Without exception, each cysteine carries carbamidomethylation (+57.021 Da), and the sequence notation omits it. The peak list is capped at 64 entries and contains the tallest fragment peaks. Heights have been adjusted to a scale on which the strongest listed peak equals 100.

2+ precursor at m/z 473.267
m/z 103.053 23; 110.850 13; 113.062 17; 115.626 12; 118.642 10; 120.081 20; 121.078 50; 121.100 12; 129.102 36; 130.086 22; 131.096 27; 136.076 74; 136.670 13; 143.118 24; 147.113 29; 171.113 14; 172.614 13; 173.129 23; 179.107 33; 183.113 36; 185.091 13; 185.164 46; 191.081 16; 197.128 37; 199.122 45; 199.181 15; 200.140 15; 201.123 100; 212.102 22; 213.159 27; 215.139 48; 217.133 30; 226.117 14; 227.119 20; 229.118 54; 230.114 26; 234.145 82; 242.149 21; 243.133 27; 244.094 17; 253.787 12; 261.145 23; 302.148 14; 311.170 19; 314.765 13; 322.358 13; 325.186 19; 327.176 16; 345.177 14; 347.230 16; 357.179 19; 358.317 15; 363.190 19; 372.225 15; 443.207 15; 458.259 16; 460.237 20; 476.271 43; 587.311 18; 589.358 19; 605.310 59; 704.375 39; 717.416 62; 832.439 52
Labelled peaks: [(147.113, "y1 +K"), (234.145, "y2 +S"), (363.190, "y3 +E"), (476.271, "y4 +L"), (589.358, "y5 +I"), (717.416, "y7 +GA"), (832.439, "y8 +D"), (229.118, "b2 +LD"), (357.179, "b4 +GA"), (129.102, "y1-H2O"), (130.086, "y1-NH3"), (345.177, "y3-H2O"), (458.259, "y4-H2O"), (201.123, "a2"), (242.149, "int(GAI)"), (244.094, "int(DGA)")]
Hits:
- LDGAILESK | secure, 99%
Formula: C41H72N10O15
Calculated monoisotopic mass: 944.5179 Da
Share of listed intensity explained: 35%
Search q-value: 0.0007
Protein match: Uncharacterized protein (LOC112291871, A0A2K1JID4)
Position in protein: 447-455
Order not shown by the fragments: G3-A4

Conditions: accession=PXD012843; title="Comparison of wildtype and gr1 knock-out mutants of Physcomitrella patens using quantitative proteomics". The sample under study is from Physcomitrium patens. The sample: material: protonema; treatment: high light; time: 1 h; mixed genotypes: wild type background (plastid roGFP2 sensor line) and gr1 knockout. Proteins were digested with trypsin. Spectra were acquired by HCD fragmentation; the instrument was Q Exactive.